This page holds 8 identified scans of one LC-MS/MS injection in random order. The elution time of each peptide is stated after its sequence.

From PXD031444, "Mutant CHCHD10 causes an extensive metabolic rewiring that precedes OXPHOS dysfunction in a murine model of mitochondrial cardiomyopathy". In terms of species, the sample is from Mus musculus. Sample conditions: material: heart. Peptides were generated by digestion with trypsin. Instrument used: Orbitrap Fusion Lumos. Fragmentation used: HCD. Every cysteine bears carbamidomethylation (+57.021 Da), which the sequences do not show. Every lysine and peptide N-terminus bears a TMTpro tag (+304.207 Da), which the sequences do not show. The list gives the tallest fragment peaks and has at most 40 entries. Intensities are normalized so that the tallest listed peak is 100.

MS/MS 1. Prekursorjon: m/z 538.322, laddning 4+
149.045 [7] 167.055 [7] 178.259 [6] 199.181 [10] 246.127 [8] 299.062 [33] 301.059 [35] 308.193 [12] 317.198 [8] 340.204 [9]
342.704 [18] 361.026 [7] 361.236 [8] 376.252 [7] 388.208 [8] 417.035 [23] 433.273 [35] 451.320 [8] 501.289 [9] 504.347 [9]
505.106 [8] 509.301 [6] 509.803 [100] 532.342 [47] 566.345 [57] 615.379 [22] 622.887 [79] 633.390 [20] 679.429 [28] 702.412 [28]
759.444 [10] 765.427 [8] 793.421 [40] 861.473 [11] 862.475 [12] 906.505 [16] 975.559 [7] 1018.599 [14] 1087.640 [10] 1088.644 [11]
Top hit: AGVTCIILPAENRK (99%)
What each peak is:
340.204 → y6^3
361.236 → y3^2
376.252 → b1
433.273 → b2
451.320 → y1
501.289 → y6-17^2
504.347 → a3
509.803 → y6^2
532.342 → b3
566.345 → y7^2
615.379 → b4-18
622.887 → y8^2
633.390 → b4
679.429 → y9^2
759.444 → y10^2
765.427 → a5
793.421 → b5
906.505 → b6
1018.599 → y6
Recorded at 58.4 min

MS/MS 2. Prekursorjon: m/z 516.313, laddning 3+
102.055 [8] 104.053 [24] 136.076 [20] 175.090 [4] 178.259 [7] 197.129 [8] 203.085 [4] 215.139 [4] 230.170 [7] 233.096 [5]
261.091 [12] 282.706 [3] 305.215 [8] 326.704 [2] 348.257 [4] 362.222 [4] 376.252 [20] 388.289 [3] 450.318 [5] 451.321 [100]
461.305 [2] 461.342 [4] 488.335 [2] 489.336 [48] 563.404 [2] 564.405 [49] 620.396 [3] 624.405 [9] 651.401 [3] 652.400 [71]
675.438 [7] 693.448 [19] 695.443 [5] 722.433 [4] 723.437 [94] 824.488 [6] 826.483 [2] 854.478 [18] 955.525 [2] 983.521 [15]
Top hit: ALYAMEIK (99%)
What each peak is:
102.055 → imm. E
104.053 → imm. M
136.076 → imm. Y
175.090 → internal AM-28
203.085 → internal AM
233.096 → internal ME-28
261.091 → internal ME
282.706 → y2^2
305.215 → cleaved tag
348.257 → a1
376.252 → b1
451.321 → y1
461.342 → a2
489.336 → b2
564.405 → y2
624.405 → a3
652.400 → b3
675.438 → y3-18
693.448 → y3
695.443 → a4
723.437 → b4
824.488 → y4
826.483 → a5
854.478 → b5
955.525 → a6
983.521 → b6
Recorded at 69.8 min

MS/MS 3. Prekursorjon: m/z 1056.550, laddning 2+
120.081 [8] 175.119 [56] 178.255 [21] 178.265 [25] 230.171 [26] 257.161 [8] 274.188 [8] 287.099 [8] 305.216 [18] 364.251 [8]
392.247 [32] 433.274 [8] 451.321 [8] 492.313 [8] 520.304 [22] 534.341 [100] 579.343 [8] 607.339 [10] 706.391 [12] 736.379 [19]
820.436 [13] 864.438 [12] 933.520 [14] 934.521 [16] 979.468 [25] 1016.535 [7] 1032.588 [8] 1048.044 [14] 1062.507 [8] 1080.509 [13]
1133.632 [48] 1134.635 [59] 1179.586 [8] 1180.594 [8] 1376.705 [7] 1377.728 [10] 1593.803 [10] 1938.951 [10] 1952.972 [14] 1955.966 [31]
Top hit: SQSEQDTVLNGDFIVR (99%)
What each peak is:
120.081 → imm. F
175.119 → y1
257.161 → y2-17
274.188 → y2
287.099 → internal NGD
305.216 → cleaved tag
364.251 → a1
392.247 → b1
492.313 → a2
520.304 → b2
534.341 → y4
579.343 → a3
607.339 → b3
706.391 → y6
736.379 → b4
820.436 → y7
864.438 → b5
933.520 → y8
934.521 → y8+i
979.468 → b6
1032.588 → y9
1048.044 → p-17^2
1062.507 → b7-18
1080.509 → b7
1133.632 → y10
1134.635 → y10+i
1179.586 → b8
1180.594 → b8+i
1376.705 → y12
Recorded at 64.3 min

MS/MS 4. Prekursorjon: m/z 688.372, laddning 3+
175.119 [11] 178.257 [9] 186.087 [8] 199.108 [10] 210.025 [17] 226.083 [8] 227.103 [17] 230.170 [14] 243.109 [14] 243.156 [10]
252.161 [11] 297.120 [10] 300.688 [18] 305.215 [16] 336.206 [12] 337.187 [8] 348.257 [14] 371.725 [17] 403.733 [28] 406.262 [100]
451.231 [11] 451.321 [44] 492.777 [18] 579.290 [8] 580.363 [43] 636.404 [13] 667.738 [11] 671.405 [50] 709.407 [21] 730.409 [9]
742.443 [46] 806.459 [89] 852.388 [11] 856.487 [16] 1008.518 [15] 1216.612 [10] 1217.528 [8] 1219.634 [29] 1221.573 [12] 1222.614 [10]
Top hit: TPPAANQASDPEEK (99%)
What each peak is:
186.087 → internal AN
199.108 → internal PE-28
227.103 → internal PE
243.109 → internal NQ
305.215 → cleaved tag
337.187 → internal PPAA
403.733 → y4^2
406.262 → b1
451.231 → internal PPAAN
451.321 → y1
579.290 → internal PPAANQ
580.363 → y2
671.405 → b4
709.407 → y3
742.443 → b5
806.459 → y4
856.487 → b6
1008.518 → y6
Recorded at 25.3 min

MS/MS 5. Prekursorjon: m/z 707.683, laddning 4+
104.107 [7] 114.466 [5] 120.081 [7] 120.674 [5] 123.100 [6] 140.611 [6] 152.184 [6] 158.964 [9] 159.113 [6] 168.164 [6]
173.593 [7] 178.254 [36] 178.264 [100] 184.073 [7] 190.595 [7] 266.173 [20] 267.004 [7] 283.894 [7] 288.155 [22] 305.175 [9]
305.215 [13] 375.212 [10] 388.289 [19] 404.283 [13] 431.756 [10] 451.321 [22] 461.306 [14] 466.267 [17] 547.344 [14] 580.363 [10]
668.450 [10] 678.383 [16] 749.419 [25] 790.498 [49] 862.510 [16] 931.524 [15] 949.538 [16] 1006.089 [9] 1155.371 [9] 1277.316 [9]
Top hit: EIMALSVTETLIKPLEK (99%)
What each peak is:
288.155 → internal SVT
305.215 → cleaved tag
451.321 → y1
547.344 → b2
580.363 → y2
668.450 → y6^2
678.383 → b3
749.419 → b4
790.498 → y4
862.510 → b5
931.524 → b6-18
949.538 → b6
Recorded at 111.8 min

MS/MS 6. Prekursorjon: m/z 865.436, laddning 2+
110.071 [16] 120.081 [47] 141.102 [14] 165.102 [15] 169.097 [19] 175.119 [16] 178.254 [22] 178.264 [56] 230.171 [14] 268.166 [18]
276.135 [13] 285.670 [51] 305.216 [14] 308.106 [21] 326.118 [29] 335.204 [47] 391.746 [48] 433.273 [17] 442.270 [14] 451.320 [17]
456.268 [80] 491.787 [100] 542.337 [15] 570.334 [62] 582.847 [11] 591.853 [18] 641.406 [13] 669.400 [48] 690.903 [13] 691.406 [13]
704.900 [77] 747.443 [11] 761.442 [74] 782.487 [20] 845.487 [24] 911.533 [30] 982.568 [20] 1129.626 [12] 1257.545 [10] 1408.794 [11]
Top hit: QHVLEAFQFCF (90%)
What each peak is:
110.071 → imm. H
120.081 → imm. F
276.135 → internal FQ
305.216 → cleaved tag
308.106 → y2-18
326.118 → y2
433.273 → b1
456.268 → b5^2
491.787 → b6^2
542.337 → a2
570.334 → b2
641.406 → a3
669.400 → b3
782.487 → b4
911.533 → b5
982.568 → b6
1129.626 → b7
Recorded at 95.2 min

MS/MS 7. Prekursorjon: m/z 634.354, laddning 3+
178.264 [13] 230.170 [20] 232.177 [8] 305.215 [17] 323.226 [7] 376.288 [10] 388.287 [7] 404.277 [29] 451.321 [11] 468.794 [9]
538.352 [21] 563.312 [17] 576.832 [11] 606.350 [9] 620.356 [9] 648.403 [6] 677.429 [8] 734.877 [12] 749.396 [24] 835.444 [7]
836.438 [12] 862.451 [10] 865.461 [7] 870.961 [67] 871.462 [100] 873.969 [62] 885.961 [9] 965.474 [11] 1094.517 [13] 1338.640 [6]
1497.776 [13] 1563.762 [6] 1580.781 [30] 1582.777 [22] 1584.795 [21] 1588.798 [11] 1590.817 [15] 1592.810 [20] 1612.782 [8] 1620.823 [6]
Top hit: VSEESEELRSK (99%)
What each peak is:
305.215 → cleaved tag
376.288 → a1
451.321 → y1
468.794 → y5^2
538.352 → y2
576.832 → y7^2
620.356 → b3
677.429 → y3-17
749.396 → b4
836.438 → b5
965.474 → b6
1094.517 → b7
1497.776 → y10
Recorded at 30.9 min

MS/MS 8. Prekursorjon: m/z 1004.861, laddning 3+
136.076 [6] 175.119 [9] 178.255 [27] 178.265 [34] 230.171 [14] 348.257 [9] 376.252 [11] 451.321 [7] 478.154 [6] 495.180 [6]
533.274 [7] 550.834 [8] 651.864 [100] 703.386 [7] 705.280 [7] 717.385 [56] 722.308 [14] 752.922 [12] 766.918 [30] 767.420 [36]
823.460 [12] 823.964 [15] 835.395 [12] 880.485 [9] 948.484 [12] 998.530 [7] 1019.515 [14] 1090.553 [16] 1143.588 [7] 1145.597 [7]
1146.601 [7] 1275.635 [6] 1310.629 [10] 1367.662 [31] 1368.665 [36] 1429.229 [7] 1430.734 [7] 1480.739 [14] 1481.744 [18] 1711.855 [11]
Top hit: AKYESDMVIGGYAALINLCCR (99%)
What each peak is:
136.076 → imm. Y
175.119 → y1
348.257 → a1
376.252 → b1
478.154 → y3-17
495.180 → y3
550.834 → b4^2
651.864 → b6^2
705.280 → y5-17
717.385 → b7^2
722.308 → y5
766.918 → b8^2
767.420 → b8^2+i
823.460 → b9^2
823.964 → b9^2+i
835.395 → y6
880.485 → b11^2
948.484 → y7
1019.515 → y8
1090.553 → y9
1310.629 → y11
1367.662 → y12
1368.665 → y12+i
1480.739 → y13
1481.744 → y13+i
Recorded at 93.3 min